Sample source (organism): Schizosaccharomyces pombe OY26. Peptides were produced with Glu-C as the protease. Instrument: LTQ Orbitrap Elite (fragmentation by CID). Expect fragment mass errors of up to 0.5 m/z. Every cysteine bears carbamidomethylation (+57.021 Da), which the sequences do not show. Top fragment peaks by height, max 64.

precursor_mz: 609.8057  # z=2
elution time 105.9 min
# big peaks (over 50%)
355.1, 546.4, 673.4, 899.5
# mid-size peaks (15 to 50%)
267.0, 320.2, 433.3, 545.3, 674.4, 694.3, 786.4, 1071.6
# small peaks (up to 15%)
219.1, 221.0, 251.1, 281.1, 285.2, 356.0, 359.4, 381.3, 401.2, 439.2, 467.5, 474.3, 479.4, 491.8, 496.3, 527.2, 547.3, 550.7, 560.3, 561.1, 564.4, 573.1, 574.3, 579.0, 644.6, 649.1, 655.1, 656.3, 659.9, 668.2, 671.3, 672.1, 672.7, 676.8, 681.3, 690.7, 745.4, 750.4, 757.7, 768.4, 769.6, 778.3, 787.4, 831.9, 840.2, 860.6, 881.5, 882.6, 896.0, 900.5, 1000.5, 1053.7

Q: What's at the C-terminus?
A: Glutamate, symbol E.

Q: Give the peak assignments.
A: 219.1 y2, 320.2 y3, 433.3 y4, 546.4 y5, 674.4 y6, 745.4 y7, 860.6 y8, 474.3 b5, 545.3 b6, 673.4 b7, 786.4 b8, 899.5 b9, 1000.5 b10, 1071.6 b11, 527.2 b6-18, 768.4 b8-18, 881.5 b9-18, 1053.7 b11-18, 547.3 y5 isotope, 769.6 b8-18 isotope, 787.4 b8 isotope, 900.5 b9 isotope

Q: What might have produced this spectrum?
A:
1) GGLMDAQLITAE: 99%

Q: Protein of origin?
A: Arginine biosynthesis bifunctional protein ArgJ, mitochondrial (SPBC1271.14, O94346), residues 112 to 123.

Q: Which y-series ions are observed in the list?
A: y2, y3, y4, y5, y6, y7 and y8.